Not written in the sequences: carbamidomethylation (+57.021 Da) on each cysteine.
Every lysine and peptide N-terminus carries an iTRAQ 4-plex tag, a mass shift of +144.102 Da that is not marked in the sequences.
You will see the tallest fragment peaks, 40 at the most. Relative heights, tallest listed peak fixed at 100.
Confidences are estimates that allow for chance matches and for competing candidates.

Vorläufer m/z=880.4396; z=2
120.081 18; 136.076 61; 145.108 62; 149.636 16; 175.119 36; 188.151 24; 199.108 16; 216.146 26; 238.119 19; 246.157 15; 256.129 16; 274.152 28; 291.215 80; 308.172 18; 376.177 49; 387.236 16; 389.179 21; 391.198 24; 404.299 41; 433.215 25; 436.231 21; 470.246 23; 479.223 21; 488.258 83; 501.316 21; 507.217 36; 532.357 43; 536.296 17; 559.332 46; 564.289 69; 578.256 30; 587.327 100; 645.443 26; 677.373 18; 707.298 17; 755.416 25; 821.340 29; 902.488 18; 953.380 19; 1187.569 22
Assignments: imm(Y) (136.076) | cleaved tag (145.108) | a1 (188.151) | b1 (216.146) | y1 (291.215) | b2 (376.177) | y2 (404.299) | a3 (479.223) | b3 (507.217) | y4 (532.357) | b4 (578.256) | y5 (645.443) | b5 (707.298) | b6 (821.340)
Candidate: ACMAENMYLGALK - high
Calculated monoisotopic mass: 1758.8711 Da; Mass error: -3.6 ppm; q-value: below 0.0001; Protein: Prostate and testis expressed 5 (Pate5, Q9D262); Residues: 80-92; Species: Mus musculus

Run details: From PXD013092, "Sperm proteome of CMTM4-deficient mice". The biological source of the sample is Mus musculus. The sample: material: sperm; itraq mix: Cmtm4 knockout and wild type. The peptides come from proteins digested with trypsin. Instrument: Q Exactive.